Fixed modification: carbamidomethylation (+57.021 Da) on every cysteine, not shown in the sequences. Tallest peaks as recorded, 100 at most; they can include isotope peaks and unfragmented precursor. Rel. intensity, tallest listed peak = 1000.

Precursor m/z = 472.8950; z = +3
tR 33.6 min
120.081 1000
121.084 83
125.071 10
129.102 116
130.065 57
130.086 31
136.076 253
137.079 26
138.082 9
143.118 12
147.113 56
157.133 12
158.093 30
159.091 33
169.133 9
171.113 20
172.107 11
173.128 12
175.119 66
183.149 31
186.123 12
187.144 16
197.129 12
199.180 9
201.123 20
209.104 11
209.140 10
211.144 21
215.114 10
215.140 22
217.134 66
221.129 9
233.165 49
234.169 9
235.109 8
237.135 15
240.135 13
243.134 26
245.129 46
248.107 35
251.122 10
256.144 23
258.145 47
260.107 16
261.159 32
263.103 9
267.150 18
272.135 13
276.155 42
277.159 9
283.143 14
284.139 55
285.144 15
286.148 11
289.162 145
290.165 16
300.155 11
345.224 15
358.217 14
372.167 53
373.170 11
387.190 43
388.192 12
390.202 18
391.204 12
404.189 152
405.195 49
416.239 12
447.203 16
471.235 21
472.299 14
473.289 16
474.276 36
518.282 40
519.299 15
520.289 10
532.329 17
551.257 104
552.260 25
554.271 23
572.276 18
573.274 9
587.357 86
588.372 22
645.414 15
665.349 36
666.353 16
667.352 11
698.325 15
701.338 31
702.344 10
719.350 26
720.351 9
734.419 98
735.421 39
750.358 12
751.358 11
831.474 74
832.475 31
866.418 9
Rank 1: YAHVTFFFN[+0.9840]GGR
How sure: confident
Other candidates: none close
Modifications: deamidation on N9
Explained intensity: 55%
Bonds covered: 8 of 11
Precursor neutral mass: 1415.663 Da
Explained peaks:
175.119,y1
289.162,y3
404.189,y4
551.257,y5
698.325,y6
235.109,b2
372.167,b3
471.235,b4
719.350,b6
866.418,b7
158.093,y1-NH3
215.114,y2-NH3
272.135,y3-NH3
554.271,b5-H2O
701.338,b6-H2O
173.128,internal-VT-CO
201.123,internal-VT
209.104,internal-AH
209.140,internal-HV-CO
237.135,internal-HV
263.103,internal-FN[+0.9840]
120.081,imm(F)
136.076,imm(Y)
121.084,imm(F)+i
137.079,imm(Y)+i
290.165,y3+i
373.170,b3+i
405.195,y4+i
552.260,y5+i
702.344,b6-H2O+i
720.351,b6+i

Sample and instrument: The peptides come from proteins digested with trypsin. The spectra come from Q Exactive HF, and fragmentation was by HCD.